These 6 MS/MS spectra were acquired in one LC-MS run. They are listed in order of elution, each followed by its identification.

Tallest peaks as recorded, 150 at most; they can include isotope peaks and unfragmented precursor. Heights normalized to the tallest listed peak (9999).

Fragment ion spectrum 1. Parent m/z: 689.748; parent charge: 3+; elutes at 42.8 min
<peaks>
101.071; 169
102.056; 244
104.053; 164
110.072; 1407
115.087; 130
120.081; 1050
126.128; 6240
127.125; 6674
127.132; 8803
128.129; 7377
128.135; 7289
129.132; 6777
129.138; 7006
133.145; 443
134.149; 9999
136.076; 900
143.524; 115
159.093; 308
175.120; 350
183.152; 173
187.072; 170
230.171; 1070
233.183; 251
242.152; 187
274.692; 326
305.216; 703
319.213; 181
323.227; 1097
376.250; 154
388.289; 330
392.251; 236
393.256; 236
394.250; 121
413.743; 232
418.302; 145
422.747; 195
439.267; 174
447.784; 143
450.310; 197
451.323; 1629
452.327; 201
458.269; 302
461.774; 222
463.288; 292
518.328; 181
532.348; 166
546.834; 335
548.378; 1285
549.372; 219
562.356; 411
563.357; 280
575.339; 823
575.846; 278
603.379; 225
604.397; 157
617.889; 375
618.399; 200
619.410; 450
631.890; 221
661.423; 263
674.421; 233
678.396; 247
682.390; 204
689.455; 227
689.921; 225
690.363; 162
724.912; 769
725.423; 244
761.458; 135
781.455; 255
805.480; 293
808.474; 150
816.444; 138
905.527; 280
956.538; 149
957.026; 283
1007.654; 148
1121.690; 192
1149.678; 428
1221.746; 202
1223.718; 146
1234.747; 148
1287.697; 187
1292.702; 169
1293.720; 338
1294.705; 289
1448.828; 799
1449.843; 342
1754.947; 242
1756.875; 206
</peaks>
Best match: [+304.2071]-RFSLNLGGIADAPK[+304.2071] (confident)
PTMs: a TMTpro tag on the N-terminus and a TMTpro tag on K14
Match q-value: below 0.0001
Precursor neutral mass: 2066.222 Da
Annotation:
tag reporter	134.15
tag reporter	127.13
tag reporter	128.13
tag reporter	128.14
tag reporter	129.14
tag reporter	129.13
tag reporter	127.13
tag reporter	126.13
y1	451.32
y2	548.38
imm(F)	120.08
b8^2+	575.34
b11	1448.83
b11^2+	724.91
intact tag	305.22
y3	619.41
tag reporter	133.15
b8	1149.68
b11 isotope	1449.84
b7^2+	546.83
y2^2+	274.69
y5	805.48
b5-NH3	905.53
b8^2+ isotope	575.85
b3-NH3	678.40
b5^2+	461.77
b9^2+	631.89
y1 isotope	452.33
a8	1121.69
int. GIA	242.15
b6^2+	518.33
Likely also present: [+304.2071]-QVAASTAQLLVAC[+57.0215]K[+304.2071]/3 at m/z 690.08, with b2 532.35, b3 603.38, b4 674.42, y3 682.39, b5 761.46

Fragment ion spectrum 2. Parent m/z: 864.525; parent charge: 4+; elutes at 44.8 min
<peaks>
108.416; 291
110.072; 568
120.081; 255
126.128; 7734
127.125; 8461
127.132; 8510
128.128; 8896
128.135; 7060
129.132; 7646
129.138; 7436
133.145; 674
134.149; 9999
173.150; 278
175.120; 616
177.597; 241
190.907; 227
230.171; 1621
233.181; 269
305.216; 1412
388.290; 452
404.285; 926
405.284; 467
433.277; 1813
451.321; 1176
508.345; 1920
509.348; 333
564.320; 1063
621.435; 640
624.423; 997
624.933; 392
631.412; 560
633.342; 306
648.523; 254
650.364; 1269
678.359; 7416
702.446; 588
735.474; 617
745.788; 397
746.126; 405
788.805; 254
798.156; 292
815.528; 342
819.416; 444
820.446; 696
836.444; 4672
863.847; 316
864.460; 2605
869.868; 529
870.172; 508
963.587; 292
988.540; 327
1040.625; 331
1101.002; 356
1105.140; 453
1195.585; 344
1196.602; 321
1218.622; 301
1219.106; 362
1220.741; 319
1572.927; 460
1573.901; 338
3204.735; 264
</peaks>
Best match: [+304.2071]-VLNALK[+304.2071]PEK[+304.2071]DVDGVTDINLGK[+304.2071] (confident)
PTMs: a TMTpro tag on the N-terminus, a TMTpro tag on K6, a TMTpro tag on K9 and a TMTpro tag on K21
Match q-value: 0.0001
Precursor neutral mass: 3454.071 Da
Annotation:
tag reporter	134.15
tag reporter	128.13
tag reporter	127.13
tag reporter	127.13
tag reporter	126.13
tag reporter	129.13
tag reporter	129.14
tag reporter	128.14
y2	508.35
intact tag	305.22
y1	451.32
b6^2+	624.42
b1	404.29
tag reporter	133.15
y3	621.44
y4	735.47
b4	702.45
b3	631.41
b1 isotope	405.28
b12^3+ isotope	746.13
b12^3+	745.79
b5	815.53
y2 isotope	509.35
y9	1220.74
y6	963.59

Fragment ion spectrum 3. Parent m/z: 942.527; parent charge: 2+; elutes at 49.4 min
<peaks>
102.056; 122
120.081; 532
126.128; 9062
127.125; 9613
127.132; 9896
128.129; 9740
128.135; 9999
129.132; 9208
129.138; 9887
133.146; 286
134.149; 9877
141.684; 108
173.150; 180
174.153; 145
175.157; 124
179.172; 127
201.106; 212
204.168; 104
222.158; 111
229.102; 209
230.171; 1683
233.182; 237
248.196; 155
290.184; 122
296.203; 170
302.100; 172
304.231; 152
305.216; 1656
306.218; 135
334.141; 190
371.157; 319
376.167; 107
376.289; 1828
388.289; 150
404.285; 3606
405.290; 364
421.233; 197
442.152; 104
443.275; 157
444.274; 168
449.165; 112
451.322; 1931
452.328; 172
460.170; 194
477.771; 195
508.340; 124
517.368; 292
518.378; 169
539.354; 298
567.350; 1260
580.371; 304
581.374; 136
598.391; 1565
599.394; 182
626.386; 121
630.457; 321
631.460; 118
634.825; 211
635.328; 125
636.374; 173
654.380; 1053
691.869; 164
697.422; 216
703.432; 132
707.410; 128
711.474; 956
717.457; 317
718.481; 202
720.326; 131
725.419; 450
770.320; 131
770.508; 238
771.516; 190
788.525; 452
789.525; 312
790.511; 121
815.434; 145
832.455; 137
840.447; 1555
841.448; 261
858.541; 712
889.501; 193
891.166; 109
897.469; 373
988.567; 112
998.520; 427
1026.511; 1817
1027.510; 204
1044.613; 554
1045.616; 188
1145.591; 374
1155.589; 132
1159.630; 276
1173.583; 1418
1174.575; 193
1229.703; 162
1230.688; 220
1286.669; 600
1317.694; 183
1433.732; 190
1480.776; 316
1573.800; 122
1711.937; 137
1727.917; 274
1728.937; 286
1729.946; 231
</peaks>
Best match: [+304.2071]-VYSADGEFLFK[+304.2071] (confident)
PTMs: a TMTpro tag on the N-terminus and a TMTpro tag on K11
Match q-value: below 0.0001
Precursor neutral mass: 1883.039 Da
Annotation:
tag reporter	128.14
tag reporter	127.13
tag reporter	129.14
tag reporter	134.15
tag reporter	128.13
tag reporter	127.13
tag reporter	129.13
tag reporter	126.13
b1	404.29
y1	451.32
a1	376.29
b7	1026.51
intact tag	305.22
y2	598.39
b5	840.45
b8	1173.58
b2	567.35
b3	654.38
y3	711.47
y4	858.54
b9	1286.67
y6	1044.61
imm(F)	120.08
b4	725.42
a7	998.52
a8	1145.59
b6	897.47
b1 isotope	405.29
y10	1480.78
a2	539.35
tag reporter	133.15
y7	1159.63
b5 isotope	841.45
y8	1230.69
a4	697.42
b7 isotope	1027.51
int. GEF	334.14
b10	1433.73
y6 isotope	1045.62
y9	1317.69
y2 isotope	599.39
b3-H2O	636.37
int. DGE	302.10
y1 isotope	452.33
intact tag isotope	306.22
b4-H2O	707.41
imm(E)	102.06
a3	626.39
int. DGEF	449.17

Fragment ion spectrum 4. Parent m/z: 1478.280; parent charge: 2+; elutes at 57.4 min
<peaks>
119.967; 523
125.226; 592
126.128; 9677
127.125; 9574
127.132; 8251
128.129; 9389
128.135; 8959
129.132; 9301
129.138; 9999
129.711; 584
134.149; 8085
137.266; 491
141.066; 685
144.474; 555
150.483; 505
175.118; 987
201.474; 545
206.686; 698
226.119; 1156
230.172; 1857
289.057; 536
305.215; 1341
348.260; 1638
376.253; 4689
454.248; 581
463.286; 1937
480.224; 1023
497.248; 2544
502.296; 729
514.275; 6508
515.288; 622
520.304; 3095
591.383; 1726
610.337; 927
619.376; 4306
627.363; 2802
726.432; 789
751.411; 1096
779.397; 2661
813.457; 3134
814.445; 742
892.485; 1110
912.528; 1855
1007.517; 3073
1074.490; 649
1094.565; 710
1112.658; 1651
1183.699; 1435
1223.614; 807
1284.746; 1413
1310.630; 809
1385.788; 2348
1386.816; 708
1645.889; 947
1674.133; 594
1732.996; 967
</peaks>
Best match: [+304.2071]-ASGVC[+57.0215]IDSESFLTTASIVSVLPQNR (confident)
PTMs: a TMTpro tag on the N-terminus and carbamidomethylation on C5
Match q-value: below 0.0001
Precursor neutral mass: 2954.545 Da
Annotation:
tag reporter	129.14
tag reporter	126.13
tag reporter	127.13
tag reporter	128.13
tag reporter	129.13
tag reporter	128.14
tag reporter	127.13
tag reporter	134.15
y4	514.28
b1	376.25
b4	619.38
y7	813.46
b3	520.30
b7	1007.52
y5	627.36
b5	779.40
y4-NH3	497.25
y13	1385.79
b2	463.29
y8	912.53
a4	591.38
y10	1112.66
a1	348.26
y11	1183.70
y12	1284.75
intact tag	305.22
int. PQ	226.12
b6	892.49
a5	751.41
y1	175.12
y16	1733.00
y5-NH3	610.34
b10	1310.63
b9	1223.61
y6	726.43
b3-H2O	502.30
b8	1094.57

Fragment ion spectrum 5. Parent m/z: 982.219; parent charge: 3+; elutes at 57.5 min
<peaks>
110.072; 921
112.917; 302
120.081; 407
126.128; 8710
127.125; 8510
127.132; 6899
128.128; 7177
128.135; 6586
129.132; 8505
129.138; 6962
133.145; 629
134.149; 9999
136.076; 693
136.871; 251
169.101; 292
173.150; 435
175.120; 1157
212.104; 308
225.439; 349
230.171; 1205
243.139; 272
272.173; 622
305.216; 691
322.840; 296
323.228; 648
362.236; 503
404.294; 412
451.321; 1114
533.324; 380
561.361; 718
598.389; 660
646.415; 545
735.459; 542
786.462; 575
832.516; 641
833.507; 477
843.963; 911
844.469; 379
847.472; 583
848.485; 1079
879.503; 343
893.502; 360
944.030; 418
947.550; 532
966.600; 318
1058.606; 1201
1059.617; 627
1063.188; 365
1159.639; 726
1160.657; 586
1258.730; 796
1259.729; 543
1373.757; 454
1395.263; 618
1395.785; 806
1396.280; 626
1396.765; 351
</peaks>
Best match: [+304.2071]-GVLK[+304.2071]DYTGEDVTPENFLAVLR (probable)
PTMs: a TMTpro tag on the N-terminus and a TMTpro tag on K4
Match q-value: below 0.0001
Precursor neutral mass: 2943.635 Da
Annotation:
tag reporter	134.15
tag reporter	126.13
tag reporter	127.13
tag reporter	129.13
tag reporter	128.13
tag reporter	129.14
tag reporter	127.13
tag reporter	128.14
y9	1058.61
y1	175.12
b10^2+	843.96
y11	1258.73
y10	1159.64
b5^2+	561.36
imm(Y)	136.08
intact tag	305.22
y7	832.52
tag reporter	133.15
y9 isotope	1059.62
b9^2+	786.46
y11 isotope	1259.73
b1	362.24
y12	1373.76
b12^2+	944.03
imm(F)	120.08
b10^2+ isotope	844.47
b11^2+	893.50

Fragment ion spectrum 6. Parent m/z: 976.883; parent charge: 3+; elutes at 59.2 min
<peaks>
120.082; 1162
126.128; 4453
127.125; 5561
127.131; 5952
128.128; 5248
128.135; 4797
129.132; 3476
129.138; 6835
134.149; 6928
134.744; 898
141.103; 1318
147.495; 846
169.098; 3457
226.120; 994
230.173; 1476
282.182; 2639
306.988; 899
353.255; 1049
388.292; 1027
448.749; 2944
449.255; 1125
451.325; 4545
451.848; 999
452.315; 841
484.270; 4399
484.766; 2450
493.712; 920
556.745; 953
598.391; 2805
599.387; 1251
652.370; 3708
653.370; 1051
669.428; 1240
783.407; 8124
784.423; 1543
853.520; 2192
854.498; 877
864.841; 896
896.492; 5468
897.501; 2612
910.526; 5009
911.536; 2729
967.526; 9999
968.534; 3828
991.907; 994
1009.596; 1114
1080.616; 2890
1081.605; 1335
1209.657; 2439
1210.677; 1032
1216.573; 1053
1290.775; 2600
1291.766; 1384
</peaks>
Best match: [+304.2071]-FAEMLALESEGGVPALVGPSAFK[+304.2071] (probable)
PTMs: a TMTpro tag on the N-terminus and a TMTpro tag on K23
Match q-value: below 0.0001
Precursor neutral mass: 2927.627 Da
Annotation:
b6	967.53
b4	783.41
tag reporter	134.15
tag reporter	129.14
tag reporter	127.13
tag reporter	127.13
b5	896.49
tag reporter	128.13
y6	910.53
tag reporter	128.14
y1	451.33
tag reporter	126.13
b6 isotope	968.53
b3	652.37
tag reporter	129.13
int. PA	169.10
b7	1080.62
y2	598.39
y6 isotope	911.54
int. PAL	282.18
b5 isotope	897.50
y10	1290.78
b8	1209.66
y5	853.52
int. PA-CO	141.10
y3	669.43
imm(F)	120.08
y7	1009.60
b3 isotope	653.37

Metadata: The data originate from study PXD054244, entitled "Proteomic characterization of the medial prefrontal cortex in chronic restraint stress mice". The sample originates from Mus musculus. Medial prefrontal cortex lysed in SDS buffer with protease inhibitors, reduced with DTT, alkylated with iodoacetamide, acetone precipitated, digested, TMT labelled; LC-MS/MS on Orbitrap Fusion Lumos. Recorded for this sample: material: medial prefrontal cortex. The proteins had been digested by trypsin. MS used: Orbitrap Fusion Lumos.